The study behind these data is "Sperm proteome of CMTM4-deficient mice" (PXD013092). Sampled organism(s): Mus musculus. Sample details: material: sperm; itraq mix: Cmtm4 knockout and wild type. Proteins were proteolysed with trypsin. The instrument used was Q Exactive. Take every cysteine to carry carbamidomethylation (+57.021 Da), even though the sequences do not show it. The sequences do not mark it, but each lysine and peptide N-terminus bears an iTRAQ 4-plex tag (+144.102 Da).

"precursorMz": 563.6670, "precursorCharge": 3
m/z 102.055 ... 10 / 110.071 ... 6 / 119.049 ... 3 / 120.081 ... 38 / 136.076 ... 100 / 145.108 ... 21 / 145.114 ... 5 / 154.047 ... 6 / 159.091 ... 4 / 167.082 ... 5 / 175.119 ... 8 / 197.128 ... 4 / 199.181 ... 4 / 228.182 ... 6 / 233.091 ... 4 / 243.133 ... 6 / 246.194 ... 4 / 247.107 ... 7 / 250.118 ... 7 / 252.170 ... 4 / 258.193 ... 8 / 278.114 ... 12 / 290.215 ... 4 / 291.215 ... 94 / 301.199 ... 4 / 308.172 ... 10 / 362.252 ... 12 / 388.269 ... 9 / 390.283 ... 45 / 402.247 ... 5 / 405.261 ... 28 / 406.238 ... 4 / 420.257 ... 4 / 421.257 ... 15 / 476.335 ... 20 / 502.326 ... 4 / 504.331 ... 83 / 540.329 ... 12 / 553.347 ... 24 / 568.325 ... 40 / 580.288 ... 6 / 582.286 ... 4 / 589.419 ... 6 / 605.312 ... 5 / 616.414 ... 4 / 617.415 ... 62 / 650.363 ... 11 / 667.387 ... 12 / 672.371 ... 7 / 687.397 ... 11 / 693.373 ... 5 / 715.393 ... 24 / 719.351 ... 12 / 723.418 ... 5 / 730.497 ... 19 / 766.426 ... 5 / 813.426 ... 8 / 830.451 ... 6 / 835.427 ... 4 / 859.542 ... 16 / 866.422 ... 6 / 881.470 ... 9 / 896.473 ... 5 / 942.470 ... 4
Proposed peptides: {"LFVLLEYNYVK": 0.99}
Mods: only the fixed ones | Molecular formula: C78[13C]6H129N15[15N]2O19 | Share of listed intensity explained: 68% | Taxon: Mus musculus | Observed mass: 1687.979 Da | Order taken from the database: none
Peak labels:
m/z 102.055 ... 10 (E immonium) / 110.071 ... 6 (?) / 119.049 ... 3 (?) / 120.081 ... 38 (F immonium) / 136.076 ... 100 (Y immonium) / 145.108 ... 21 (tag ion) / 145.114 ... 5 (?) / 154.047 ... 6 (?) / 159.091 ... 4 (?) / 167.082 ... 5 (?) / 175.119 ... 8 (?) / 197.128 ... 4 (?) / 199.181 ... 4 (?) / 228.182 ... 6 (?) / 233.091 ... 4 (?) / 243.133 ... 6 (int LE) / 246.194 ... 4 (?) / 247.107 ... 7 (?) / 250.118 ... 7 (int YN-CO) / 252.170 ... 4 (?) / 258.193 ... 8 (b(1)) / 278.114 ... 12 (int YN) / 290.215 ... 4 (?) / 291.215 ... 94 (y(1)) / 301.199 ... 4 (?) / 308.172 ... 10 (?) / 362.252 ... 12 (?) / 388.269 ... 9 (?) / 390.283 ... 45 (y(2)) / 402.247 ... 5 (?) / 405.261 ... 28 (b(2)) / 406.238 ... 4 (?) / 420.257 ... 4 (?) / 421.257 ... 15 (?) / 476.335 ... 20 (a(3)) / 502.326 ... 4 (?) / 504.331 ... 83 (b(3)) / 540.329 ... 12 (?) / 553.347 ... 24 (y(3)) / 568.325 ... 40 (?) / 580.288 ... 6 (?) / 582.286 ... 4 (?) / 589.419 ... 6 (a(4)) / 605.312 ... 5 (?) / 616.414 ... 4 (?) / 617.415 ... 62 (b(4)) / 650.363 ... 11 (y(4)-NH3) / 667.387 ... 12 (y(4)) / 672.371 ... 7 (?) / 687.397 ... 11 (?) / 693.373 ... 5 (?) / 715.393 ... 24 (?) / 719.351 ... 12 (?) / 723.418 ... 5 (?) / 730.497 ... 19 (b(5)) / 766.426 ... 5 (?) / 813.426 ... 8 (y(5)-NH3) / 830.451 ... 6 (y(5)) / 835.427 ... 4 (?) / 859.542 ... 16 (b(6)) / 866.422 ... 6 (?) / 881.470 ... 9 (?) / 896.473 ... 5 (?) / 942.470 ... 4 (y(6)-NH3)